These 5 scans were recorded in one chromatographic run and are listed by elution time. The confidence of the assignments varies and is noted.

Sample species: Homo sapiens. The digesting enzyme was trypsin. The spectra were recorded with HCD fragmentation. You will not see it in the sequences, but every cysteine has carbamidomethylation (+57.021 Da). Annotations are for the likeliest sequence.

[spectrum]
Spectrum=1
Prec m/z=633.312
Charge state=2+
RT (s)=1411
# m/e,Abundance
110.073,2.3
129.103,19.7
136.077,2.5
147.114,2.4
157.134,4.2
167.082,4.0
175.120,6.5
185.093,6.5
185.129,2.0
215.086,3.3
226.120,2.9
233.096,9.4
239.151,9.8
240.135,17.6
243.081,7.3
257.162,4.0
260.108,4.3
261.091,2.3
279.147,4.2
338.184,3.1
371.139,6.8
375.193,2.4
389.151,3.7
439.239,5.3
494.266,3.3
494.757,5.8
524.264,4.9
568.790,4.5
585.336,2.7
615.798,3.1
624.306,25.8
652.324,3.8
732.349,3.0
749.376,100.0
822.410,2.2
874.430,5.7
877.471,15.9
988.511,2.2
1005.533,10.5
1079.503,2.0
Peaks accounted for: 175.120 y_1 +R, 338.184 y_2 +Y, 524.264 y_3 +W, 652.324 y_4 +Q, 749.376 y_5 +P, 375.193 y_5(2+), 877.471 y_6 +K, 439.239 y_6(2+), 1005.533 y_7 +Q, 568.790 y_8(2+) +M, 261.091 b_2 +EM, 389.151 b_3 +Q, 732.349 y_5-NH3, 988.511 y_7-NH3, 494.757 y_7-NH3(2+), 243.081 b_2-H2O, 371.139 b_3-H2O, 233.096 a_2, 624.306 prec-H2O(2+), 226.120 int(PQ), 257.162 int(QK), 260.108 int(MQ), 136.077 imm Y
Candidate: EMQKPQWYR [very high, 99%]

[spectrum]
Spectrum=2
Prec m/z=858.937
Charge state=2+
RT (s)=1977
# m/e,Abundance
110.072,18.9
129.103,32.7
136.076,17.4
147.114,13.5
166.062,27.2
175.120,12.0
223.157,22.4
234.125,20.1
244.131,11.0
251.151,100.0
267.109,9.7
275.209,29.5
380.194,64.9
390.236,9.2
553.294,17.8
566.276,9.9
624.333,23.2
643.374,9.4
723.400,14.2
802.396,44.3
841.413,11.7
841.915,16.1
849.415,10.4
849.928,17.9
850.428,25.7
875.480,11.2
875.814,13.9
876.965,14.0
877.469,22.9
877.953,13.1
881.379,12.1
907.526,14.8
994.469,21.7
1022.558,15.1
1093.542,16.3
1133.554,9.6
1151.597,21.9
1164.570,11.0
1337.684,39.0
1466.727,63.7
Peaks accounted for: 147.114 y_1 +K, 275.209 y_2 +K, 390.236 y_3 +D, 553.294 y_4 +Y, 624.333 y_5 +A, 723.400 y_6 +V, 907.526 y_8 +AL, 1022.558 y_9 +D, 1151.597 y_10 +E, 1337.684 y_11 +W, 1466.727 y_12 +E, 802.396 y_13(2+) +H, 251.151 b_2 +LH, 380.194 b_3 +E, 566.276 b_4 +W, 881.379 b_7 +EDA, 994.469 b_8 +L, 1093.542 b_9 +V, 1164.570 b_10 +A, 129.103 y_1-H2O, 223.157 a_2, 849.928 prec-H2O(2+), 850.428 prec-NH3(2+), 244.131 int(DK), 267.109 int(HE), 110.072 imm H, 136.076 imm Y
Candidate: LHEWEDALVAYDKK [very high, 99%]

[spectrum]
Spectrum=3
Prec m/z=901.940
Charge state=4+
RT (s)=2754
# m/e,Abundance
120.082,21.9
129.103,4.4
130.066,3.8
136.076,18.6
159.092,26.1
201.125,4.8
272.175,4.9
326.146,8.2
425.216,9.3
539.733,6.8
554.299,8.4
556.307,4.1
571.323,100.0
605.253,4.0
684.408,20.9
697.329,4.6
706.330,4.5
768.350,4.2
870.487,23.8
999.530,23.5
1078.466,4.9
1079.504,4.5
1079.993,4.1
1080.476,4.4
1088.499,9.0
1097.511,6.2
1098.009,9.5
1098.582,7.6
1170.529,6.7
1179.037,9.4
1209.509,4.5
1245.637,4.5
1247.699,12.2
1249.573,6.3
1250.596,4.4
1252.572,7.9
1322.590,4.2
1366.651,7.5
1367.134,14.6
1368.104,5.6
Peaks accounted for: 571.323 y_5, 684.408 y_6 +I, 870.487 y_7 +W, 999.530 y_8 +E, 129.103 y_1-H2O, 554.299 y_5-NH3, 326.146 int(PNN), 425.216 int(PNNV), 120.082 imm F, 136.076 imm Y, 159.092 imm W
Candidate: [Carbamyl]-MSMKEVDEQM[Oxidation]LAIQSKNSSYFVEWIPNNVK [very low, 25%]; else [Carbamyl]-MSM[Oxidation]KEVDEQMLAIQSKNSSYFVEWIPNNVK [very low, 20%]; else [Carbamyl]-M[Oxidation]SMKEVDEQMLAIQSKNSSYFVEWIPNNVK [very low, 15%]
The peaks do not settle the modification site.

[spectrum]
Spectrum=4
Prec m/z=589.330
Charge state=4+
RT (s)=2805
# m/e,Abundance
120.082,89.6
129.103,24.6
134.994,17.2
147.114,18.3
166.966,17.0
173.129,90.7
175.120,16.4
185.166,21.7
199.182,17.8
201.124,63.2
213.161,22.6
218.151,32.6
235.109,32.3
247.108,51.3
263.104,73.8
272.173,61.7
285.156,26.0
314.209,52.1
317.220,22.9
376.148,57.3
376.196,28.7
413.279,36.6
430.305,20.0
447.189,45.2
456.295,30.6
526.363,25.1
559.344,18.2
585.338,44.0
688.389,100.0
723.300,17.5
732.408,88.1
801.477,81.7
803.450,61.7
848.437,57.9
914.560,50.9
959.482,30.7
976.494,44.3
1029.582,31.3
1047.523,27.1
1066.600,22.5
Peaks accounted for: 147.114 y_1 +K, 218.151 y_2 +A, 317.220 y_3 +V, 430.305 y_4 +L, 848.437 y_8, 976.494 y_9 +Q, 1047.523 y_10 +A, 201.124 b_2 +SL, 314.209 b_3 +L, 413.279 b_4 +V, 526.363 b_5 +I, 129.103 y_1-H2O, 959.482 y_9-NH3, 173.129 a_2, 285.156 int(AVN)
Candidate: SLLVIPN[Deamidated]TLAVNAAQDSTDLVAK [very low, 35%]; else SLLVIPNTLAVNAAQDSTDLVAK with an M+1 precursor [very low, 35%]; else SLLVIPNTLAVN[Deamidated]AAQDSTDLVAK [very low, 25%]

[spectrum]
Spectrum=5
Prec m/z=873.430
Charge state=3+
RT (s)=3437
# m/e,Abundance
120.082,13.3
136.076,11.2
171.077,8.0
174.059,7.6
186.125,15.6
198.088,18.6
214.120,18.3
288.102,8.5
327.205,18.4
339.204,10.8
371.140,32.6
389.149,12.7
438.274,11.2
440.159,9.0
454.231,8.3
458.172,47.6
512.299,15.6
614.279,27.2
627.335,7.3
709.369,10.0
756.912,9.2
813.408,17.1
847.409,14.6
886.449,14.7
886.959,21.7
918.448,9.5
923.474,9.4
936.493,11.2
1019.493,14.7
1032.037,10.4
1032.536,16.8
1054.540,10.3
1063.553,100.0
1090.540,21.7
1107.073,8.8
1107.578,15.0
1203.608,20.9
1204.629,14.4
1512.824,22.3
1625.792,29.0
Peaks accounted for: 512.299 y_4, 847.409 y_7 +GYD, 918.448 y_8 +A, 1019.493 y_9 +T, 1090.540 y_10 +A, 1203.608 y_11 +L, 1512.824 y_14 +PVI, 756.912 y_14(2+), 886.449 y_17(2+) +GSD, 1063.553 y_21(2+), 1107.073 y_22(2+) +S, 1054.540 y_21-H2O(2+), 136.076 imm Y, 1107.578 y_22(2+) isotope
Candidate: [Carbamyl]-M[Oxidation]NTSPGTVGSDPVILATAGYDHTVR [high, 90%]